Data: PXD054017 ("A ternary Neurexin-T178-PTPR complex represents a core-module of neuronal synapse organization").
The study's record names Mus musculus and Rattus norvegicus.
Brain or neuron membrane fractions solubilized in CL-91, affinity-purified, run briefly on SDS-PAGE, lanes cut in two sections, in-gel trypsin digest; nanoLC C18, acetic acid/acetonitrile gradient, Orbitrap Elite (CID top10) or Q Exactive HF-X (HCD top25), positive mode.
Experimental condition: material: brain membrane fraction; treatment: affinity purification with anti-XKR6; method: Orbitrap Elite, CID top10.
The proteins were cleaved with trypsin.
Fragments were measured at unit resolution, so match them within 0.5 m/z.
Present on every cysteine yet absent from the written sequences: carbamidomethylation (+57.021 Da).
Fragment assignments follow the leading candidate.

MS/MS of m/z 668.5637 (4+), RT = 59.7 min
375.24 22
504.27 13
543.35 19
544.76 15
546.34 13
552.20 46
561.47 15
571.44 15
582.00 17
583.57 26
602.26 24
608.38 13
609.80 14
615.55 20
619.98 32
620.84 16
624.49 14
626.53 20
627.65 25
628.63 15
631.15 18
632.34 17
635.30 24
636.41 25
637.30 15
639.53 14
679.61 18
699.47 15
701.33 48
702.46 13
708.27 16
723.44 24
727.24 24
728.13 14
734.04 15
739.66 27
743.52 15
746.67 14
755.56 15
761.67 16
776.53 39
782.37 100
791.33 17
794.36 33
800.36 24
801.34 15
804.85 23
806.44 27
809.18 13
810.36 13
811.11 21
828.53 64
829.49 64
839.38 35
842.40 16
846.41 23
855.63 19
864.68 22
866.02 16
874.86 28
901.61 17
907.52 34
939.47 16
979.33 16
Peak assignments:
375.24  y3
636.41  y5
723.44  y6
794.36  y7
811.11  b13++
839.38  b14++
874.86  b15++
901.61  b7
939.47  b16++
Top candidate: NHHVHLYPWSSFDGAEASNFDIK
Certainty: confident
Chemical formula: C122H167N33O36 | Share of listed intensity explained: 15% | Cleavages seen: 8 of 22 | Source protein: Serine/threonine-protein kinase MRCK beta (Cdc42bpb, Q7TT50) | Position in protein: 1301-1323 | Species: Mus musculus | Residues the ladder does not order: N1-Y7, P8-D13, N19-F20, D21-K23